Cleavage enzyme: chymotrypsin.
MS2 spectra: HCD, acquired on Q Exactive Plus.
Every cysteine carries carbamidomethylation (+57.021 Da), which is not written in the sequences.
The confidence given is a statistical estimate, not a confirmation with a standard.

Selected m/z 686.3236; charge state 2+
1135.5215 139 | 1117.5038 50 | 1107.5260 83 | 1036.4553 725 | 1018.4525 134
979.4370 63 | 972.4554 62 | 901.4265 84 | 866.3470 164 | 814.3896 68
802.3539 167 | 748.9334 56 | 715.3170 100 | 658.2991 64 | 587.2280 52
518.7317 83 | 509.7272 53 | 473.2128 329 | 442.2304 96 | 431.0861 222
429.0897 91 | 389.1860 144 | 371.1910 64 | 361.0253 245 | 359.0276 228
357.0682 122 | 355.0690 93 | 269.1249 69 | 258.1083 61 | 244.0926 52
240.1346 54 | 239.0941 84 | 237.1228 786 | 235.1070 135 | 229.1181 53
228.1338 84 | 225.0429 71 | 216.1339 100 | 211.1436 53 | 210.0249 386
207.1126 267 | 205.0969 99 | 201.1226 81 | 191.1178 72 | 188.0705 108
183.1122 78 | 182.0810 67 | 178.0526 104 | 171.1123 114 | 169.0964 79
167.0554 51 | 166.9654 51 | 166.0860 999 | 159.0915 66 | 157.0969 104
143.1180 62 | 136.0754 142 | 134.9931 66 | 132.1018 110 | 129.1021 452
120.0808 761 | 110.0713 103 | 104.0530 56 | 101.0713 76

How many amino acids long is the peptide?
Number of residues: 13.

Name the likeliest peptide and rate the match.
1. SFSKN[+0.9840]GEDLGVAF: 90%

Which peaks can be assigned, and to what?
y1 (166.09), y2 (237.12), F immonium (120.08), b10 (1036.46), int. GV-CO (129.10), a2 (207.11), b8 (866.35), b11 (1135.52), b2 (235.11), b10-H2O (1018.45), int. LG (171.11), int. GV (157.10), int. SK (216.13), int. GVA (228.13), b10++ (518.73), a11 (1107.53), int. DL-CO (201.12), b9 (979.44), int. LG-CO (143.12), int. DL (229.12), b10-H2O++ (509.73), b11-H2O (1117.50)

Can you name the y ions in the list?
y1 and y2.

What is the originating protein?
Heterogeneous nuclear ribonucleoprotein U-like protein 2 (HNRNPUL2, Q1KMD3), residues 375 to 387.